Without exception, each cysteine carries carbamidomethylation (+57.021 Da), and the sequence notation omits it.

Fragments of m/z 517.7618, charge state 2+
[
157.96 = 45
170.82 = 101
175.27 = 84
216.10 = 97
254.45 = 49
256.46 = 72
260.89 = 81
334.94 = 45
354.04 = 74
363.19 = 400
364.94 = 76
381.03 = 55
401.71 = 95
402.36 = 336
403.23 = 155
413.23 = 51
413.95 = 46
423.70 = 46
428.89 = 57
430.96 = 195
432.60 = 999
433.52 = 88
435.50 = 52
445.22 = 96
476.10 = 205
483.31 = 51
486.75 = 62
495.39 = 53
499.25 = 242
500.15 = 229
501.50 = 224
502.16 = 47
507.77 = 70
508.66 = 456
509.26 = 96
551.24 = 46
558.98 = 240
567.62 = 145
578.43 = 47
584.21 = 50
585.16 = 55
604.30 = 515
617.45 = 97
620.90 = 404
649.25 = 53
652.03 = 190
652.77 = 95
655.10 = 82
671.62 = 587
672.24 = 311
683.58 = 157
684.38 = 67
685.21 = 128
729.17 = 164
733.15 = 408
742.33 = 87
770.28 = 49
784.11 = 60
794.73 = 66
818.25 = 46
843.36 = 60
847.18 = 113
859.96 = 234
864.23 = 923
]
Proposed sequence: AVMEQLGMR
Conf.: 99%
Modified residues: none | Elemental formula: C42H75N13O13S2 | Calculated monoisotopic mass: 1033.5049 Da | Precursor mass error: +4.0 ppm | Intensity explained: 49% | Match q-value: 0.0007 | Neutral mass: 1033.509 Da | Order not shown by the fragments: A1-V2, M8-R9
Fragment matches: 363.19 is y3 | 476.10 is y4 | 604.30 is y5 | 733.15 is y6 | 864.23 is y7 | 432.60 is y7^2 | 170.82 is b2 | 430.96 is b4 | 558.98 is b5 | 672.24 is b6 | 729.17 is b7 | 157.96 is y1-NH3 | 847.18 is y7-NH3 | 655.10 is b6-NH3 | 508.66 is precursor-H2O^2

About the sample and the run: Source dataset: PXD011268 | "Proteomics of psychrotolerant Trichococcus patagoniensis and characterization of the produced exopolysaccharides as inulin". The origin of the sample is Trichococcus patagoniensis. Conditions of this sample: strain: DSM 18806T; material: cells; treatment: growth at 0 °C; extract: French press lysate, in-gel tryptic digest; fraction: gel slice b. The proteins were cleaved with trypsin. Fragmentation by CID; spectra measured on LTQ Orbitrap. MS2 resolution: low (0.5 m/z tolerance).